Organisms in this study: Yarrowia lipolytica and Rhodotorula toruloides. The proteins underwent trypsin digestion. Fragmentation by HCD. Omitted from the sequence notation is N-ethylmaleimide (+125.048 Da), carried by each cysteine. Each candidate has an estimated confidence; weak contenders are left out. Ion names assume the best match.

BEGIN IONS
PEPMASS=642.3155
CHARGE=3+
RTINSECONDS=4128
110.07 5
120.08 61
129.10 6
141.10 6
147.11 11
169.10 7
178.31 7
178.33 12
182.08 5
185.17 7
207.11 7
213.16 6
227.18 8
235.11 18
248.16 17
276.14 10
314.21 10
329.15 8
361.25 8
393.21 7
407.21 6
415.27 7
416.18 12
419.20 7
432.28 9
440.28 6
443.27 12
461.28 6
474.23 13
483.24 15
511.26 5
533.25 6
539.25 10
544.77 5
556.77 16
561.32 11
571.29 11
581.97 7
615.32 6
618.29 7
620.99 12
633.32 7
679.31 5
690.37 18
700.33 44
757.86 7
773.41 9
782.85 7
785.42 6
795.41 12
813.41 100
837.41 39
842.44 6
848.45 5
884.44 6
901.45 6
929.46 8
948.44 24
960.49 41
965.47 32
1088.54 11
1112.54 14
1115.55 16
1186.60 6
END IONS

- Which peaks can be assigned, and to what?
  147.11 -> y1 +K; 248.16 -> y2 +T; 361.25 -> y3 +I; 432.28 -> y4 +A; 561.32 -> y5 +E; 690.37 -> y6 +E; 837.41 -> y7 +M[Oxidation]; 419.20 -> y7++; 965.47 -> y8 +Q; 483.24 -> y8++; 1112.54 -> y9 +F; 556.77 -> y9++; 571.29 -> b5; 700.33 -> b6 +E; 813.41 -> b7 +L; 407.21 -> b7++; 960.49 -> b8 +F; 1088.54 -> b9 +Q; 544.77 -> b9++; 618.29 -> b10++ +M[Oxidation]; 782.85 -> b13++ +EEA; 129.10 -> y1-H2O; 773.41 -> y7-CH4SO; 948.44 -> y8-NH3; 474.23 -> y8-H2O++; 795.41 -> b7-H2O; 785.42 -> a7; 620.99 -> prec-CH4SO+++; 276.14 -> internal-FQ; 120.08 -> Imm-F

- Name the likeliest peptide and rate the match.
  ERGLDELFQM[Oxidation]EEAITK (confidence 0.99)